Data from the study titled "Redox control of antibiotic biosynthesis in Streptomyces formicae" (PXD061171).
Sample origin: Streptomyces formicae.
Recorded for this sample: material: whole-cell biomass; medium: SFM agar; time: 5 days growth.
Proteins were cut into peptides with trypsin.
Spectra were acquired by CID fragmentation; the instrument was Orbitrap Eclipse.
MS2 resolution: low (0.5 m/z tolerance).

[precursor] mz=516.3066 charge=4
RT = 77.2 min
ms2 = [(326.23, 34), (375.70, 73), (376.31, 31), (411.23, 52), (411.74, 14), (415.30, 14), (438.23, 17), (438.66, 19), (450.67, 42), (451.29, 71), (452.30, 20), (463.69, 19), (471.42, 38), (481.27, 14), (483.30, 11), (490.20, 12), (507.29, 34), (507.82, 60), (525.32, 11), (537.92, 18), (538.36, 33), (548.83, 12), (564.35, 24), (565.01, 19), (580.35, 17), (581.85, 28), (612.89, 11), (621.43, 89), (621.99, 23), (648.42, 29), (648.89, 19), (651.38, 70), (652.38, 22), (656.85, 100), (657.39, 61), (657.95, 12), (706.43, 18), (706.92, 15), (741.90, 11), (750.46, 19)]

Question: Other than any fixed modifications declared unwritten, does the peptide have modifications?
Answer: Yes. Modification list: a TMTpro tag on the N-terminus and a TMTpro tag on K14.

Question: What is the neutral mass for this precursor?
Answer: 2061.197 Da, obtained as 4 × (m/z − 1.00728).

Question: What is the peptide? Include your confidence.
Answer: (+304.21)-FQAVANNLAAHVAK(+304.21), 0.99

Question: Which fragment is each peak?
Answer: 656.85 [y10²⁺]; 621.43 [y3]; 451.29 [y1]; 651.38 [b3]; 507.82 [y7²⁺]; 471.42 [y11³⁺]; 581.85 [b8²⁺]; 564.35 [y8²⁺]; 652.38 [b3 iso1]; 750.46 [b4]; 706.43 [y11²⁺]; 580.35 [b2]; 525.32 [b7²⁺]; 741.90 [y12²⁺]

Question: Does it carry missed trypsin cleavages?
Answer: No site was missed.

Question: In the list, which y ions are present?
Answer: y1, y3, y7, y8, y10, y11 and y12.

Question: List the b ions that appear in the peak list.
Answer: b2, b3, b4, b7 and b8.